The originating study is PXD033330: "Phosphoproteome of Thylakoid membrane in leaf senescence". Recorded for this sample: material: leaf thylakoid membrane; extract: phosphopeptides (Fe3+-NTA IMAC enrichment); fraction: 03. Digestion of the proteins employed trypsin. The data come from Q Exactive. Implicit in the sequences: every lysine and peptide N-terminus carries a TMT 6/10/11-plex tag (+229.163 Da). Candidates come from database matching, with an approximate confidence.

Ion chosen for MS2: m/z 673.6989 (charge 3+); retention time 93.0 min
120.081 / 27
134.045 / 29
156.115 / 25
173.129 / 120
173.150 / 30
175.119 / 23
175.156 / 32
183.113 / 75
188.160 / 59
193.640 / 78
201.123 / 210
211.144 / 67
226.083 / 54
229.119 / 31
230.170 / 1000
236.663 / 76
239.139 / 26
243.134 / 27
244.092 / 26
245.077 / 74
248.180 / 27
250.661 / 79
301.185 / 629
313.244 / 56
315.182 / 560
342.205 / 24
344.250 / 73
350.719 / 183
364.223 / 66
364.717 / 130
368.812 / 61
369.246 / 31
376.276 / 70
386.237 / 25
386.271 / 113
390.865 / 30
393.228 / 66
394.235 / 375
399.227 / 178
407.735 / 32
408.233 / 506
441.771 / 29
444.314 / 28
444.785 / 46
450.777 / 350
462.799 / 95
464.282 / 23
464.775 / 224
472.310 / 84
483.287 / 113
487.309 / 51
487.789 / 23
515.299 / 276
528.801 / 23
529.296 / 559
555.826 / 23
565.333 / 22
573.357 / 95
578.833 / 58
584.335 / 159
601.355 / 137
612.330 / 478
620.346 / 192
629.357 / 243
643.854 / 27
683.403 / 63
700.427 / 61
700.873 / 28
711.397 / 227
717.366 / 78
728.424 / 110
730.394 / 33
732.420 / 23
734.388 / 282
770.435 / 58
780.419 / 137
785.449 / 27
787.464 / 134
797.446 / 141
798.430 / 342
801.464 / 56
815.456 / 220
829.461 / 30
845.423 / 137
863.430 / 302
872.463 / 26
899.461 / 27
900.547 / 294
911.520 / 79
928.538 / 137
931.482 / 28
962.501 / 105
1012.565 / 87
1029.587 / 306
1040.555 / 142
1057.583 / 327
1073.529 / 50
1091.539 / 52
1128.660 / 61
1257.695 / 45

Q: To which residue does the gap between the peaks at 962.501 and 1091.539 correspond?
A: Observed 129.038, residue mass 129.043, matched to glutamate (E).

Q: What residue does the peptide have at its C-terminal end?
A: Aspartate (D)

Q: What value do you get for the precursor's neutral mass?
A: Using (m/z − 1.00728) × 3, the mass is 2018.075 Da.

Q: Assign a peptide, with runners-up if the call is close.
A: {"RNEVSLEVENKED": "very high, 99%"}

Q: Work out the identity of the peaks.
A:
134.045,y1
173.129,int(SL-CO)
183.113,int(SL-H2O)
193.640,b1++
201.123,int(SL)
226.083,int(NE-H2O)
229.119,int(EV)
230.170,cleaved tag
243.134,int(LE)
244.092,int(NE)
245.077,y2-H2O
250.661,b2++
315.182,b3++
342.205,int(LEV)
364.717,b4++
386.271,b1
399.227,b5-H2O++
408.233,b5++
444.314,int(NK-CO)
464.775,b6++
472.310,int(NK)
483.287,b2-NH3
487.309,int(KE)
529.296,b7++
578.833,b8++
601.355,int(ENK)
612.330,b3-NH3
620.346,y3
629.357,b3
700.427,a4
711.397,b4-NH3
717.366,y4-NH3
728.424,b4
730.394,int(ENKE)
734.388,y4
787.464,a5
797.446,b5-H2O
798.430,b5-NH3
815.456,b5
845.423,y5-H2O
863.430,y5
900.547,a6
911.520,b6-NH3
928.538,b6
962.501,y6
1029.587,a7
1040.555,b7-NH3
1057.583,b7
1073.529,y7-H2O
1091.539,y7

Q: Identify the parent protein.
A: Heme-binding-like protein At3g10130, chloroplastic (At3g10130, Q9SR77), residues 297 to 309 (other genes whose proteins hold it: 2).

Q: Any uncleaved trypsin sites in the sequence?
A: 2 altogether: after R1 and K11.